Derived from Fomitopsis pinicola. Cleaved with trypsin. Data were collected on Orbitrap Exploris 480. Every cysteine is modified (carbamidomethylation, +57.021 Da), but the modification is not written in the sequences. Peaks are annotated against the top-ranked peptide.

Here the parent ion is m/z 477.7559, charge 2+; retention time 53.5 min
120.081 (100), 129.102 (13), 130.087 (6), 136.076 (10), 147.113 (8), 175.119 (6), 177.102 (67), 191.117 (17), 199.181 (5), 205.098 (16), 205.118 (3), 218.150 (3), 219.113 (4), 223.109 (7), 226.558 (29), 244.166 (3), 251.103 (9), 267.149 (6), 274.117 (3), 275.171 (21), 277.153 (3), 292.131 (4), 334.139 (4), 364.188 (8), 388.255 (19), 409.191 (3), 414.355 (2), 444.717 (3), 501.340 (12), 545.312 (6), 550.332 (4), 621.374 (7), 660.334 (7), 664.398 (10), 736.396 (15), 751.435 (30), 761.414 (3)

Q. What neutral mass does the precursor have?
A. 953.497 Da [(m/z − 1.00728) × 2].

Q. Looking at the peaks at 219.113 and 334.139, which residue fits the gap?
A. Gap: 115.026 | Match: aspartate (D) | Residue mass: 115.027

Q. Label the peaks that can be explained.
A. y1 +R at 175.119; y4 +LYV at 550.332; y5 +A at 621.374; y6 +D at 736.396; b2 +AF at 219.113; b3 +D at 334.139; a2 at 191.117; Imm-F at 120.081; Imm-Y at 136.076

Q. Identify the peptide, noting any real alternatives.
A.
#1 AFDALYVR - 98%
Another precursor seems to contribute: GFSYIIGAK, 2+, precursor 478.27. Ions: y1 at 147.113; b2 at 205.098; y2 at 218.150; y3 at 275.171; b3 at 292.131; y4 at 388.255; y5 at 501.340; y6 at 664.398; y7 at 751.435